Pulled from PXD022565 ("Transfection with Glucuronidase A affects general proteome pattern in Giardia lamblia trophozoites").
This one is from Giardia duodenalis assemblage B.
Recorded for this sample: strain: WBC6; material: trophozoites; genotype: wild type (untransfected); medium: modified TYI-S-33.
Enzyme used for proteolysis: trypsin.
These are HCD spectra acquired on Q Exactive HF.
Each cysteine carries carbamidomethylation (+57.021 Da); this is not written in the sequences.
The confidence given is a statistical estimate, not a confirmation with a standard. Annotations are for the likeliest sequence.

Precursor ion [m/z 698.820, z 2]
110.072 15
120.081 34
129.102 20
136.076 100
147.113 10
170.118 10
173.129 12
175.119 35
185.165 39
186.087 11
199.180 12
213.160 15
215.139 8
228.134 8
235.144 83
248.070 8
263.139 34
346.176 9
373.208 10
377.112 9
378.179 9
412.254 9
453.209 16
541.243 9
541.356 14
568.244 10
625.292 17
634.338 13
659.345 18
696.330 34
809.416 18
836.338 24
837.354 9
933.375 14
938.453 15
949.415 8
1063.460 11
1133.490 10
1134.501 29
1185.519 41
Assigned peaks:
- y(1) +R, 175.12
- y(3) +YD, 453.21
- y(6) +HMD, 836.34
- y(7) +L, 949.42
- y(8) +N, 1063.46
- y(9) +A, 1134.50
- b(2) +YV, 263.14
- a(2), 235.14
- int. AN, 186.09
- int. NL, 228.13
- immonium H, 110.07
- immonium Y, 136.08
Leading candidate: YVANLHMDYDR
Confidence: 99%
Protein's organism: Giardia duodenalis | Observed mass: 1395.625 Da | Residues whose order the peaks leave open: Y1-V2, H6-D8, Y9-D10
Probable co-eluting peptide: LVSCEIAGETYR (2+, m/z 699.34): b(2) 213.16, y(5) 625.29, y(6) 696.33, y(7) 809.42, y(8) 938.45, y(10) 1185.52